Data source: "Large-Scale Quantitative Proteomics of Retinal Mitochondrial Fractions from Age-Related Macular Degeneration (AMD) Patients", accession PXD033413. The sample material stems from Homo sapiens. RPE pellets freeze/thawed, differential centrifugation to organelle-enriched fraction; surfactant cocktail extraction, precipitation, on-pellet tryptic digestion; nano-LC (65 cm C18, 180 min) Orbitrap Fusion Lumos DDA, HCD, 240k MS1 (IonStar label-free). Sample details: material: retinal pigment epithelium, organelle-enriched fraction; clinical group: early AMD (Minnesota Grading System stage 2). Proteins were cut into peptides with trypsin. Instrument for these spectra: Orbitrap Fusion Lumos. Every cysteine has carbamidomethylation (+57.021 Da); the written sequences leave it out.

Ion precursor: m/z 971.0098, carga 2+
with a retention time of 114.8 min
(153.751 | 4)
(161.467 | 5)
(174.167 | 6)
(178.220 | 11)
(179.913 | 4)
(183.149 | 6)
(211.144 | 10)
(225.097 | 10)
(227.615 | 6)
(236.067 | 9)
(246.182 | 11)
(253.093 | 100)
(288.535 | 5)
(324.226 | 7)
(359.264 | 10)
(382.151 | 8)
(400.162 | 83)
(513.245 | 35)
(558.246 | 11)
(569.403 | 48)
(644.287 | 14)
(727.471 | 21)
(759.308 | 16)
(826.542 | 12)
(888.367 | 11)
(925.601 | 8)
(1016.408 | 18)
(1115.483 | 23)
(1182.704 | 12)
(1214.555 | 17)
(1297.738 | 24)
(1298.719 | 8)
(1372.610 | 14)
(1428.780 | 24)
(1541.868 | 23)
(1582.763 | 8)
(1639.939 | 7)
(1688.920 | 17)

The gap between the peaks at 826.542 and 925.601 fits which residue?
The interval measures 99.059 and matches valine (V), residue mass 99.068.

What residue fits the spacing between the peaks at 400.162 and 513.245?
The observed gap, 113.083, agrees with the residue mass of leucine or isoleucine (L/I), 113.084.

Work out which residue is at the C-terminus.
Lysine, symbol K.

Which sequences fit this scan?
DHFLMDEQVVGTPLLVK (confidence 0.99)

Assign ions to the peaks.
183.149: int(PL-28) | 211.144: int(PL) | 225.097: a2 | 246.182: y2 | 253.093: b2 | 324.226: int(PLL) | 359.264: y3 | 382.151: b3-18 | 400.162: b3 | 513.245: b4 | 558.246: b9^2+ | 569.403: y5 | 644.287: b5 | 727.471: y7 | 759.308: b6 | 826.542: y8 | 888.367: b7 | 925.601: y9 | 1016.408: b8 | 1115.483: b9 | 1182.704: y11 | 1214.555: b10 | 1297.738: y12 | 1372.610: b12 | 1428.780: y13 | 1541.868: y14 | 1582.763: b14 | 1688.920: y15

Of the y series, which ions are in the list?
y2, y3, y5, y7, y8, y9, y11, y12, y13, y14 and y15.

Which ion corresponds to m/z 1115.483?
The identity of the m/z 1115.483 peak is b9: the first 9 residues (DHFLMDEQV), charge 1+.

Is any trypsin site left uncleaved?
The peptide contains none.